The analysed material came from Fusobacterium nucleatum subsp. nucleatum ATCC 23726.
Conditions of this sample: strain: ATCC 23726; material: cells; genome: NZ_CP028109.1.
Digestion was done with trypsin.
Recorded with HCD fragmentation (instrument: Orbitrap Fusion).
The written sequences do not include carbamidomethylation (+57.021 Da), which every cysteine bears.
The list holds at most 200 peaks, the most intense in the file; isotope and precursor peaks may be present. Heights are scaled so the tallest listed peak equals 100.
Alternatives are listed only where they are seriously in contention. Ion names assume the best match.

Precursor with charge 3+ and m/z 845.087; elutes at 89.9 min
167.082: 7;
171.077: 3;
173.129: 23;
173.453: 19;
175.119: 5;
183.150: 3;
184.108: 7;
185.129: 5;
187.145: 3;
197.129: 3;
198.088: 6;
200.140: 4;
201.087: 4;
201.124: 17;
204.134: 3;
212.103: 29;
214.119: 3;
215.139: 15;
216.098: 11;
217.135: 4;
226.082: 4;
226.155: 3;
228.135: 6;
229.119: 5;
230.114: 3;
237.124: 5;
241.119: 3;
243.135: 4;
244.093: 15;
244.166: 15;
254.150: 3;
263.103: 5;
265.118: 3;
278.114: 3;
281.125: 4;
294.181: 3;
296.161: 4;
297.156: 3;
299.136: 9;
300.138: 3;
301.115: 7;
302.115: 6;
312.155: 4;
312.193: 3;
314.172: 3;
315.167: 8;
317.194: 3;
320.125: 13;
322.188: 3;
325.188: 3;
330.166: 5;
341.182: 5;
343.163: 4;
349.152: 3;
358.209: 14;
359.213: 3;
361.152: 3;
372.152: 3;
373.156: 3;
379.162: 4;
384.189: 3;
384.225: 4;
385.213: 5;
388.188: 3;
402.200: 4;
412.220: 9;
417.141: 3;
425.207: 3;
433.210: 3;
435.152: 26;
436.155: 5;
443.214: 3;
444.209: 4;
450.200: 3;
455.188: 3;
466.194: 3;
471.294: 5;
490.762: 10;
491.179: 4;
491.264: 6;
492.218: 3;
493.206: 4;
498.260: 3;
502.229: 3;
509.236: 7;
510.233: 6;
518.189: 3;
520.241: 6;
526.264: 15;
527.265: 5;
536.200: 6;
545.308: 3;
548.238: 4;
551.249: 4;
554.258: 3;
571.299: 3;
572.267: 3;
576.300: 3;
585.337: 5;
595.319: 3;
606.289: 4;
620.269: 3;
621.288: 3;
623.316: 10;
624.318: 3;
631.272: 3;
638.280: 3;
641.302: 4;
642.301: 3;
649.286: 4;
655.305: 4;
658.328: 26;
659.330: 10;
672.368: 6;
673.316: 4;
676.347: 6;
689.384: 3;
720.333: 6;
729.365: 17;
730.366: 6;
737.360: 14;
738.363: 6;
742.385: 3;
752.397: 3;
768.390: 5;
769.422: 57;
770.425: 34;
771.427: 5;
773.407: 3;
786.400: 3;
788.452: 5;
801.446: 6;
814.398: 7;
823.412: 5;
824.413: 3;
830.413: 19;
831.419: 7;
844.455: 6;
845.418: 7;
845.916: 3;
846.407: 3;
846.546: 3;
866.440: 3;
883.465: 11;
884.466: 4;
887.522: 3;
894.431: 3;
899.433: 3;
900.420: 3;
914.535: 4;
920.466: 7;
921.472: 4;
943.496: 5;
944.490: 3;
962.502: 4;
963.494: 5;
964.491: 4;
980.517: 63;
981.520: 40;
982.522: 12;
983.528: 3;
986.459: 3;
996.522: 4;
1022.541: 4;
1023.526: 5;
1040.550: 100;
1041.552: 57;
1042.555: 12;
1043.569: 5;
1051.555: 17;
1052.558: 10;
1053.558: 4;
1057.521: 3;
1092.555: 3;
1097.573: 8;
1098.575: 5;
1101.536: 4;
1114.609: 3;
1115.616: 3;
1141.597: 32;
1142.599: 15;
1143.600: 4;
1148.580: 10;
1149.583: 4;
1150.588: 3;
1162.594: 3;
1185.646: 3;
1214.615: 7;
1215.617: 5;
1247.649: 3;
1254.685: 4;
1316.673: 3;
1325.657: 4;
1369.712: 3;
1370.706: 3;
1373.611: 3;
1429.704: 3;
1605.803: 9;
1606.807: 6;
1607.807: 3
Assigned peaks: 244.166 = y2 +PK | 358.209 = y3 +N | 471.294 = y4 +I | 585.337 = y5 +N | 672.368 = y6 +S | 769.422 = y7 +P | 385.213 = y7^2 | 883.465 = y8 +N | 980.517 = y9 +P | 490.762 = y9^2 | 1051.555 = y10 +A | 1214.615 = y11 +Y | 1429.704 = y13 +NT | 201.124 = b2 +SL | 315.167 = b3 +N | 444.209 = b4 +E | 572.267 = b6 +GA | 673.316 = b7 +T | 786.400 = b8 +L | 226.155 = y2-H2O | 341.182 = y3-NH3 | 752.397 = y7-NH3 | 866.440 = y8-NH3 | 962.502 = y9-H2O | 963.494 = y9-NH3 | 297.156 = b3-H2O | 554.258 = b6-H2O | 655.305 = b7-H2O | 768.390 = b8-H2O | 899.433 = b9-H2O | 900.420 = b9-NH3 | 986.459 = b10-H2O | 173.129 = a2 | 212.103 = internal GAT-H2O | 230.114 = internal GAT | 281.125 = internal NPS-H2O | 299.136 = internal NPS | 301.115 = internal NEG | 325.188 = internal INP | 361.152 = internal NTY-H2O | 372.152 = internal NEGA | 379.162 = internal NTY | 402.200 = internal SVNT | 412.220 = internal PSNI | 433.210 = internal TLMS | 450.200 = internal NTYA | 510.233 = internal PNPSN | 526.264 = internal PSNIN | 623.316 = internal PNPSNI | 300.138 = internal NPS iso1 | 359.213 = y3 iso1 | 491.264 = y9^2 iso1 | 527.265 = internal PSNIN iso1 | 624.318 = internal PNPSNI iso1 | 770.425 = y7 iso1 | 771.427 = y7 iso2 | 884.466 = y8 iso1 | 964.491 = y9-NH3 iso1 | 981.520 = y9 iso1 | 982.522 = y9 iso2 | 983.528 = y9 iso3 | 1052.558 = y10 iso1 | 1053.558 = y10 iso2 | 1215.617 = y11 iso1
Best match: SLNEGATLMSVNTYAPNPSNINPK picked at isotope +1
Reliability: 90%
Calculated monoisotopic mass: 2531.2326 Da | Explained intensity: 39% | Bonds covered: 17 of 23 | Neutral mass: 2532.239 Da (M+1 peak)